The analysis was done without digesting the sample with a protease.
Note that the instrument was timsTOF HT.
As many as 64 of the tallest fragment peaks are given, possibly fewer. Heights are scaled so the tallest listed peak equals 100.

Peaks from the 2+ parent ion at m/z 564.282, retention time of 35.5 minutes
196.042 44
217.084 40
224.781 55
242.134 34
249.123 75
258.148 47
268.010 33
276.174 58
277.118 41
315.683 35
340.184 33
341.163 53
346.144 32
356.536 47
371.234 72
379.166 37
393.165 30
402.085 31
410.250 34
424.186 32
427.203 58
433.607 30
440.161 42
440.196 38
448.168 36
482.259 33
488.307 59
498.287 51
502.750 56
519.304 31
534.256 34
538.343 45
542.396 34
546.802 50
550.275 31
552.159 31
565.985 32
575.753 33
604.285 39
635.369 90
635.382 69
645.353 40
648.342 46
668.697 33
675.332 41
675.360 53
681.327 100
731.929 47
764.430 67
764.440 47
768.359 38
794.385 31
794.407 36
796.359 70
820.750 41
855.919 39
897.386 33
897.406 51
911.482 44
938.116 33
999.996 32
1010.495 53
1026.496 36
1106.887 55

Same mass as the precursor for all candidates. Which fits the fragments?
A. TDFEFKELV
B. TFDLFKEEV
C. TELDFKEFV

A = TDFEFKELV.

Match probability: 0.99
Peak identities: b2 = 217.084; b3-H2O = 346.144; b7-H2O++ = 440.196; y4 = 488.307; y5 = 635.382; y6 = 764.430; b6 = 768.359; b7 = 897.406; y7 = 911.482; b8 = 1010.495